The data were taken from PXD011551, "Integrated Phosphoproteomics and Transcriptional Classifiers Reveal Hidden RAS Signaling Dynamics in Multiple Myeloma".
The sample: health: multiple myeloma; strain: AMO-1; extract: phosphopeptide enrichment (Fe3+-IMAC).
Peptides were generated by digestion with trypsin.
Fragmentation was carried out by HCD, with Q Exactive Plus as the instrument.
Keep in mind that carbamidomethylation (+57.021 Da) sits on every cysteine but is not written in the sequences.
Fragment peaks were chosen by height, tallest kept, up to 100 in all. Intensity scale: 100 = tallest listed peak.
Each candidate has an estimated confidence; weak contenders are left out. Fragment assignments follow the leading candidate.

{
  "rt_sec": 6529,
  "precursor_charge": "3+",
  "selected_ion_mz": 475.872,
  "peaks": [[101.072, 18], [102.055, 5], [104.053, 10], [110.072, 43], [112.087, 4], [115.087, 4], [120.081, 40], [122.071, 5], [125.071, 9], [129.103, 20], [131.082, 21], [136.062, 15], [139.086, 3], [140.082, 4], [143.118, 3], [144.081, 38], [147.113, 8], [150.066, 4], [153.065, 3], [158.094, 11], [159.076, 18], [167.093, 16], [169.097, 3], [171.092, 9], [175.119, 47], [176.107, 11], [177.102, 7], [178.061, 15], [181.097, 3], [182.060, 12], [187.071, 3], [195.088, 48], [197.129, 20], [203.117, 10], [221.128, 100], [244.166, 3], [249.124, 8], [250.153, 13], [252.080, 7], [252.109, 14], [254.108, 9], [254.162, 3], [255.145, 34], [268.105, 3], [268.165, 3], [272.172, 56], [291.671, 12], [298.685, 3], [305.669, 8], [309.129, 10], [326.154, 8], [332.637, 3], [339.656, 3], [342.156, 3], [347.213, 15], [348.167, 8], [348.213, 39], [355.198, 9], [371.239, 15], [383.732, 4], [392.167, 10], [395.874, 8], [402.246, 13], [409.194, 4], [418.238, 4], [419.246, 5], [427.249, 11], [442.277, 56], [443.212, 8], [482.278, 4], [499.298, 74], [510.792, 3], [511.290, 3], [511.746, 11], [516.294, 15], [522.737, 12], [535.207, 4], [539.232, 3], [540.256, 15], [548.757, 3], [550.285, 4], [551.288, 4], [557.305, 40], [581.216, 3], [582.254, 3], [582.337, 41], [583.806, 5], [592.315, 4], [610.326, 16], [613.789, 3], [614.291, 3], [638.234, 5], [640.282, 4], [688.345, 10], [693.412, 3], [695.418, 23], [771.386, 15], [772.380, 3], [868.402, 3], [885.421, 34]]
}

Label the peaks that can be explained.
  104.05 imm(M)
  110.07 imm(H)
  112.09 imm(R-NH3)
  120.08 imm(F)
  158.09 y1-NH3
  159.08 int(DA-CO)
  167.09 int(GH-CO)
  175.12 y1
  187.07 int(DA)
  195.09 int(GH)
  197.13 int(VP)
  221.13 a2
  249.12 b2
  252.11 int(HN)
  254.16 y2-H2O
  255.15 y2-NH3
  268.17 int(AVP)
  272.17 y2
  309.13 int(GHN)
  342.16 int(FGH)
  371.24 y3
  442.28 y4
  511.75 y9-H3PO4 2+
  539.23 b5-H2O
  540.26 y10-H3PO4 2+
  557.31 y5
  613.79 y11-H3PO4 2+
  614.29 y11-H3PO4 2+ isotope
  640.28 b6-H3PO4
  688.35 y6
  771.39 y7-H3PO4
  885.42 y8-H3PO4

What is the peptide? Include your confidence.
{"TFGHNT[+79.9663]MDAVPR": "secure, 99%"}

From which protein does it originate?
Solute carrier family 12 member 2 (SLC12A2, P55011), residues 212 to 223.